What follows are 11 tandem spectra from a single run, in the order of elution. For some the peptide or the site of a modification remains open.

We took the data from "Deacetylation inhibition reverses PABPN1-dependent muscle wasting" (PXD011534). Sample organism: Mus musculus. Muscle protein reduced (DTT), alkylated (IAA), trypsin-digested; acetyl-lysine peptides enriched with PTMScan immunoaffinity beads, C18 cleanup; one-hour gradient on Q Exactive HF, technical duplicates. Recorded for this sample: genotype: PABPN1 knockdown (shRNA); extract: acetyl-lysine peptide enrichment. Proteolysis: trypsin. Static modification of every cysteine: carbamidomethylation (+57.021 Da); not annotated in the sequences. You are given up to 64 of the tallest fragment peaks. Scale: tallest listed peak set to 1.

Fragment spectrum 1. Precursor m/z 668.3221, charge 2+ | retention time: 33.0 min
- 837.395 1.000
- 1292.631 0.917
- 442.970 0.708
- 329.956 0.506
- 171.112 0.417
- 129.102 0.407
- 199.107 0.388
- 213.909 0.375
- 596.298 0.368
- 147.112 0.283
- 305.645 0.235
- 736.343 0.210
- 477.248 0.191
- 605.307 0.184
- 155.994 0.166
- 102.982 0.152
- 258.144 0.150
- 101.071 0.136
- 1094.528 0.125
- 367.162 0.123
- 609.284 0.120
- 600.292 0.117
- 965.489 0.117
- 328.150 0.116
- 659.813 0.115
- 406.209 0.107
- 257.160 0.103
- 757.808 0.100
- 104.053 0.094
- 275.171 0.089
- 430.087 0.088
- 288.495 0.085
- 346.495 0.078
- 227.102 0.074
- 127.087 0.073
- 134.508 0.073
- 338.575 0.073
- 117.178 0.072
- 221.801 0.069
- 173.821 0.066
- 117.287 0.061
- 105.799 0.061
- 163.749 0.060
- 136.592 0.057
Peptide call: TPEK[+42.0106]TMQAMQK selected as M+1
Conf.: high, 98%
Modified residues: acetylation on K4
Assigned peaks: Imm-Q 101.07, Imm-M 104.05, y1-H2O 129.10, y1 147.11, a2 171.11, b2 199.11, y2-H2O 257.16, y2-NH3 258.14, y2 275.17, b3 328.15, y3 406.21, y4 477.25, y5 605.31, y6 736.34, y7 837.40

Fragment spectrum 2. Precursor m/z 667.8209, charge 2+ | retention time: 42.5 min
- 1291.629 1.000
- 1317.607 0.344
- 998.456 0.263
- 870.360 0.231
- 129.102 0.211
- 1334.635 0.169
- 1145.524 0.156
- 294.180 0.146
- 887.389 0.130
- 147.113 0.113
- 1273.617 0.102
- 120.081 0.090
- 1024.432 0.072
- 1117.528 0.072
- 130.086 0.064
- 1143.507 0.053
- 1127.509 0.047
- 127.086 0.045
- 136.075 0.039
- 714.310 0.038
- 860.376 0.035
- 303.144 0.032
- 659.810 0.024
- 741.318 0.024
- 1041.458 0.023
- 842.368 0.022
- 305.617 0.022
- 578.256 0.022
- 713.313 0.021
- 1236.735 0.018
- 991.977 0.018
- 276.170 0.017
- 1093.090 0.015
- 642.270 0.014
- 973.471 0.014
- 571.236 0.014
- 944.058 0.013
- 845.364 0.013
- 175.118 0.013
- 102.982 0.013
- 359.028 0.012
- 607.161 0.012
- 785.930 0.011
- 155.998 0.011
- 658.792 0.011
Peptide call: YREEYEK[+42.0106]FK selected as M+1
Conf.: fairly high, 90%
Modified residues: acetylation on K7
Assigned peaks: Imm-F 120.08, y1-H2O 129.10, y1-NH3 130.09, Imm-Y 136.08, y1 147.11, y2-H2O 276.17, y2 294.18, b2-NH3 303.14, b4 578.26, b5 741.32, a6 842.37, b6 870.36

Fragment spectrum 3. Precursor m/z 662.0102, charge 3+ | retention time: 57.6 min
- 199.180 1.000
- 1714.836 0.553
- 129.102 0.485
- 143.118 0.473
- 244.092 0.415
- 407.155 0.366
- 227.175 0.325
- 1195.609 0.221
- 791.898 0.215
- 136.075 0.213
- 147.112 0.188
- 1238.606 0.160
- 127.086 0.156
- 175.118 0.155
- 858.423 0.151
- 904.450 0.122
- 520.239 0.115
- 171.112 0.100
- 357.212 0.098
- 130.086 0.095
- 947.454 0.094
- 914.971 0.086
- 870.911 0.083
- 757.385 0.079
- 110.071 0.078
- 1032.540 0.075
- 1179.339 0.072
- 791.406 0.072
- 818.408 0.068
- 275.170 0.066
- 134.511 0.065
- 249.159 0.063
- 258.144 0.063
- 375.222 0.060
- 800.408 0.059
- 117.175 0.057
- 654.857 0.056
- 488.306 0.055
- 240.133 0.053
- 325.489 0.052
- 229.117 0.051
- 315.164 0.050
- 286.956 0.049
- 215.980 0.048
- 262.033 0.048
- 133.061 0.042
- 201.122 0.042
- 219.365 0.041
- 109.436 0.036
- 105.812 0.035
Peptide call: no peptide assigned

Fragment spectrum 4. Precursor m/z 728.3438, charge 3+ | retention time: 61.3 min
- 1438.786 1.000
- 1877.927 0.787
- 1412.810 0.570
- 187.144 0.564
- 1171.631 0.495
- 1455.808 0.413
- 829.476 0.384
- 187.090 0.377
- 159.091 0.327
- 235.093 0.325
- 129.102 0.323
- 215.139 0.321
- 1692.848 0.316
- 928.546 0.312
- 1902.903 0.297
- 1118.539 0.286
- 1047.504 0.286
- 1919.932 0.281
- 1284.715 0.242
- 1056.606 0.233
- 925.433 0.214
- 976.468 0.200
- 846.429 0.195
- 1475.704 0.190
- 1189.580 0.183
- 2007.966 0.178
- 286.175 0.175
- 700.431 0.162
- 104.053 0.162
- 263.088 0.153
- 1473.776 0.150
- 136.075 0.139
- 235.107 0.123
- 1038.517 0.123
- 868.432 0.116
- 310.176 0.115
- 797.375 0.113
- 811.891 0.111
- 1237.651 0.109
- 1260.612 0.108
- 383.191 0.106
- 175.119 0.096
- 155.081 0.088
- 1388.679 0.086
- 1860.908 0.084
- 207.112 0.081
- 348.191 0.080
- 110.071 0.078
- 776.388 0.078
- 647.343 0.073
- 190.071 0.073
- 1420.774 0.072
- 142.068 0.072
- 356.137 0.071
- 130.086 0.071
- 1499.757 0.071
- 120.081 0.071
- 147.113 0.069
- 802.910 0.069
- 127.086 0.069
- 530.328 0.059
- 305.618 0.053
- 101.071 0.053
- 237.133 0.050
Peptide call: [+42.0106]-MMWSMHVAKIQSDREYK selected as M+1
Conf.: medium, 65%
Not ruled out: MMWSMHVAK[+42.0106]IQSDREYK selected as M+1 [very low, 15%]
Assigned peaks under the best match: Imm-Q 101.07, Imm-M 104.05, Imm-H 110.07, y1-H2O 129.10, y1-NH3 130.09, Imm-Y 136.08, y1 147.11, Imm-W 159.09, y2 310.18, int SMH 356.14, y6 797.38, y13++ 802.91, y14++ 846.43, y7 925.43, y8 1038.52, y10 1237.65, y12 1473.78, y15-NH3 1860.91, y15 1877.93

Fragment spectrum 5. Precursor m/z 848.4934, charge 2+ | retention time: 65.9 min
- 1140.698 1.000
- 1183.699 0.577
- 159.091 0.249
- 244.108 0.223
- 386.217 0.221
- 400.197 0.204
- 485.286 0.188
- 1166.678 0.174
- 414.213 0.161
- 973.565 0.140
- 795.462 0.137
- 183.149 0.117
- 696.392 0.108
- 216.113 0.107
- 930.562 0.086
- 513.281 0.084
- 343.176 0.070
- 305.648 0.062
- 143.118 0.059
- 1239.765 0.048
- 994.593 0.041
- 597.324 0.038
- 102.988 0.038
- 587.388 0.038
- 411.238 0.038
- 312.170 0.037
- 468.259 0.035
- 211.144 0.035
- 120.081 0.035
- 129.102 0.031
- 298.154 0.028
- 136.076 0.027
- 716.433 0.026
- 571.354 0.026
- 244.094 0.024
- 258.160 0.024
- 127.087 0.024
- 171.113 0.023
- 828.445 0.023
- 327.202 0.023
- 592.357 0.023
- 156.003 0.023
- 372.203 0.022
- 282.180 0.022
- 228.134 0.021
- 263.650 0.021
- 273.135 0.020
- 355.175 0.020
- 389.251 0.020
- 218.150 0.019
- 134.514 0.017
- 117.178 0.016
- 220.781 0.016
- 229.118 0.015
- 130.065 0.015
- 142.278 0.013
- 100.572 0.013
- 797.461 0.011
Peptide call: GIGWVPIGSLEVVK[+43.0058]AK
Conf.: fairly high, 90%
Modified residues: carbamylation on K14
Assigned peaks: y1-H2O 129.10, a2 143.12, Imm-W 159.09, b2 171.11, y2 218.15, b3 228.13, int GWV 343.18, a4 386.22, y3 389.25, b4 414.21, a5 485.29, b5 513.28, y5 587.39, y11++ 592.36, int PIGSLE 597.32, y6 716.43, y9 973.57, y11-NH3 1166.68, y11 1183.70

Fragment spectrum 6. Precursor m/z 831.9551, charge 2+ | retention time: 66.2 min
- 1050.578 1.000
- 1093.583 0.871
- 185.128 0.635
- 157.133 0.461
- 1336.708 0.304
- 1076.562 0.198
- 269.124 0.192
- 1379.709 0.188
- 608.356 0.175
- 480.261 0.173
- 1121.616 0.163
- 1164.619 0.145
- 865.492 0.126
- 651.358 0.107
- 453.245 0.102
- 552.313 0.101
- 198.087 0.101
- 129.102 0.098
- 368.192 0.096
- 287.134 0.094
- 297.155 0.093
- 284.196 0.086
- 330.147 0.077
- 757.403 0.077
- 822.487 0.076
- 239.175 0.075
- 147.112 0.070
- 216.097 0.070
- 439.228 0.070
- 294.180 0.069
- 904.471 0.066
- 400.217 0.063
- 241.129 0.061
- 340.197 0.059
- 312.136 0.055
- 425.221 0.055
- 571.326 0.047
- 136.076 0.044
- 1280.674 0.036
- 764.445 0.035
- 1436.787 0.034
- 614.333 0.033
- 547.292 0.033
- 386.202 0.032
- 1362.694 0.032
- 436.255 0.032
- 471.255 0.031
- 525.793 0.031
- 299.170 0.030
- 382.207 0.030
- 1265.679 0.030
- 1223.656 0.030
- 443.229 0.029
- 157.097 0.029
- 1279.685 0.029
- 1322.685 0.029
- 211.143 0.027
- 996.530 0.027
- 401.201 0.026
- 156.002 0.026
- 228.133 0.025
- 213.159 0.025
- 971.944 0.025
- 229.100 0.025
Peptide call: ALVGGTAPMTIK[+43.0058]WFK
Conf.: fairly high, 90%
Modified residues: carbamylation on K12
Assigned peaks: y1-H2O 129.10, y1 147.11, int VG 157.10, a2 157.13, b2 185.13, int GGT-H2O 198.09, int LV 213.16, int GGT 216.10, int PM 229.10, b3 284.20, int GGTA 287.13, y2 294.18, int PMT-H2O 312.14, int PMT 330.15, int PMTI 443.23, y3 480.26, y8++ 547.29, b7-H2O 552.31, int PMTIK[+43.0058] 614.33, y4 651.36, y5 764.45, y6 865.49, y7 996.53, y8-NH3 1076.56, y8 1093.58, y9 1164.62, y11 1322.69, y12-NH3 1362.69, y12 1379.71

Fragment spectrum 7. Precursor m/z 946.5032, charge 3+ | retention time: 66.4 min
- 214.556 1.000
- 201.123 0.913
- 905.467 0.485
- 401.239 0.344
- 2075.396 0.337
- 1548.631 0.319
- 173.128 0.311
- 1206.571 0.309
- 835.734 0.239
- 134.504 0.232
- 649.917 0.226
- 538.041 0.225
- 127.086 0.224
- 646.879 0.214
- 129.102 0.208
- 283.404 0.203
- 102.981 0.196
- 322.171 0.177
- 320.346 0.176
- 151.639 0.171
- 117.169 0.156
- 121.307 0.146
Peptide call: SLVTLDGGK[+42.0106]LIHVQKWN[+0.9840]GQETTLTR
Conf.: low, 60%
Assigned peaks: a2 173.13, b2 201.12, b4 401.24, y8 905.47, y10 1206.57

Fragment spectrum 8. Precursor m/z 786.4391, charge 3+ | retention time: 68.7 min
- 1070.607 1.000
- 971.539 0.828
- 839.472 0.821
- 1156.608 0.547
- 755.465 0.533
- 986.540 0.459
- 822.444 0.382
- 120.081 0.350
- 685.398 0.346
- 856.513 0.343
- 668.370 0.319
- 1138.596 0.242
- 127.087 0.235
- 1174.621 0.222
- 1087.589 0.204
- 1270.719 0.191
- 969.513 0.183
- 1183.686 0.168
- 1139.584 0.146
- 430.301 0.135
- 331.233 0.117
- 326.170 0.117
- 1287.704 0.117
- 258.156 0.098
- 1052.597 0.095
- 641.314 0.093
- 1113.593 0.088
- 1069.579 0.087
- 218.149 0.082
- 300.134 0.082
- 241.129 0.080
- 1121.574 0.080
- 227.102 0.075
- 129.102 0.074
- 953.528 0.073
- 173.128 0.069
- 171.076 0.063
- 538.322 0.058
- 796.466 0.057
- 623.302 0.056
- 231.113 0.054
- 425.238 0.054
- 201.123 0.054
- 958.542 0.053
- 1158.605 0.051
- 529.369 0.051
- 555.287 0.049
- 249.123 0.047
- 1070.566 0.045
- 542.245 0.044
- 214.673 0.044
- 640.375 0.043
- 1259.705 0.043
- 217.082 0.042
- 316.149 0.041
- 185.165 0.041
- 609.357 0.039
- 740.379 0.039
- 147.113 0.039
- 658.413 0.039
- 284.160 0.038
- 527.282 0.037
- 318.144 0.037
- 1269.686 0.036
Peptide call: TRPEALK[+43.0058]FTSIVDTPEVVLAK
Conf.: fairly high, 90%
Modified residues: carbamylation on K7
Assigned peaks: Imm-F 120.08, y1-H2O 129.10, y1 147.11, y2-NH3 201.12, int DT 217.08, y2 218.15, int PE 227.10, int FT-H2O 231.11, b2-NH3 241.13, int FT 249.12, b2 258.16, int VDT 316.15, int PEV 326.17, y3 331.23, int PEVV 425.24, y4 430.30, y5 529.37, int PEVVL 538.32, b5 555.29, int PEVVLA 609.36, a6 640.38, y6 658.41, b6 668.37, y7 755.47, b7-NH3 822.44, b7 839.47, y8 856.51, y9-H2O 953.53, a8 958.54, b8-NH3 969.51, y9 971.54, b8 986.54, y10-H2O 1052.60, b9-H2O 1069.58, y10 1070.61, b9 1087.59, b10-H2O 1156.61, b10 1174.62, y11 1183.69, a11 1259.71, b11-H2O 1269.69, y12 1270.72, b11 1287.70

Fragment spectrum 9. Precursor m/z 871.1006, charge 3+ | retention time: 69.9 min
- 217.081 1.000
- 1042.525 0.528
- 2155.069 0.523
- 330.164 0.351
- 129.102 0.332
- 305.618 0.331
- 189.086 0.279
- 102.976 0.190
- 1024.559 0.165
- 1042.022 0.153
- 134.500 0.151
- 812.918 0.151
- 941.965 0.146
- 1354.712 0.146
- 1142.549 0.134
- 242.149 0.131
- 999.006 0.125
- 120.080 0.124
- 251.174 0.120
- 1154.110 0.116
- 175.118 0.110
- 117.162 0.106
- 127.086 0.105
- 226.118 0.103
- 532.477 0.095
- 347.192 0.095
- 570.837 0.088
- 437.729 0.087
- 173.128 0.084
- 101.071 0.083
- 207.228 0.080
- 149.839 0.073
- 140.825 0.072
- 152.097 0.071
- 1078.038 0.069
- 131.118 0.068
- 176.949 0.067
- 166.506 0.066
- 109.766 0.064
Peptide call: no reliable match

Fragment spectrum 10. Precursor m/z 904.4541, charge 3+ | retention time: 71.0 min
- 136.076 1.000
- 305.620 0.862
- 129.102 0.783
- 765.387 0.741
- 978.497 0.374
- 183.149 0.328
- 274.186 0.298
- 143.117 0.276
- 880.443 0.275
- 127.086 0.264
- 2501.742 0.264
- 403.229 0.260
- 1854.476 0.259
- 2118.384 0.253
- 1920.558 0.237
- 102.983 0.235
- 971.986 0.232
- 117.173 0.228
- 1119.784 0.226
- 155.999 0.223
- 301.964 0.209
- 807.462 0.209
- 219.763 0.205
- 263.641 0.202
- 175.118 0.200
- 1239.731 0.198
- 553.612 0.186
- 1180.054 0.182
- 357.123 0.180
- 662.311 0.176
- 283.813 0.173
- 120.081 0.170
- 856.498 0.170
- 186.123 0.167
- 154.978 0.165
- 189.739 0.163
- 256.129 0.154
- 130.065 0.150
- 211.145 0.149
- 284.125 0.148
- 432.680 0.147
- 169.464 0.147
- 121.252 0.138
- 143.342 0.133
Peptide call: VGEATETALTTLVEK[+42.0106]M[+15.9949]NVFNTEVR selected as M+1
Conf.: low, 60%
Assigned peaks: Imm-F 120.08, a2 129.10, Imm-K(ac) 143.12, y1 175.12, y2 274.19, y3 403.23, y6 765.39, y8 978.50

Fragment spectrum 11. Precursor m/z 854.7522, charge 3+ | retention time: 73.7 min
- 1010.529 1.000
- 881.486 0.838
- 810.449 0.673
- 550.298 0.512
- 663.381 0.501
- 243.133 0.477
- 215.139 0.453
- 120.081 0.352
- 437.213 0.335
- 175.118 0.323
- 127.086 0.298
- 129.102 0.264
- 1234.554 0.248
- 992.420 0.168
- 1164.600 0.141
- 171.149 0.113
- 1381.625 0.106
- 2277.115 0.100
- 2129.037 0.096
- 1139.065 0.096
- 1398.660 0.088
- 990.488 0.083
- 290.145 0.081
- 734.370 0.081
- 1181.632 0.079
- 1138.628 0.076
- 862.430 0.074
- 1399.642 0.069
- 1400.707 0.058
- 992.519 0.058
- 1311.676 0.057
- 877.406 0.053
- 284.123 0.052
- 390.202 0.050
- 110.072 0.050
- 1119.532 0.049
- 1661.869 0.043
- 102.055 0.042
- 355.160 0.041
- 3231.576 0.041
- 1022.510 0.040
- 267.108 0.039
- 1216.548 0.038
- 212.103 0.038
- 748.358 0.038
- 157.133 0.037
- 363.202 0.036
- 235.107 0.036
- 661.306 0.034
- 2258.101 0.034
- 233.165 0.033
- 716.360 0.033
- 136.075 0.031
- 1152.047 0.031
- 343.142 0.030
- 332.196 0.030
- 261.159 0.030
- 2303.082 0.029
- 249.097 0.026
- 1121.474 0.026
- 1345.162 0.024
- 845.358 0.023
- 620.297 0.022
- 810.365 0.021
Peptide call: IEFSKEQQEDFK[+42.0106]EAFLLFDR selected as M+1
Conf.: high, 99%
Modified residues: acetylation on K12
Assigned peaks: Imm-E 102.06, Imm-F 120.08, y1 175.12, a2 215.14, int FL-CO 233.17, int FS 235.11, b2 243.13, int FL 261.16, y2 290.15, y5++ 332.20, int FSK 363.20, b3 390.20, y3 437.21, y4 550.30, y5 663.38, b6-H2O 716.36, b6 734.37, y6 810.45, b7 862.43, y7 881.49, b8 990.49, y8-H2O 992.52, y8 1010.53, b9 1119.53, b10-H2O 1216.55, b10 1234.55, b11 1381.63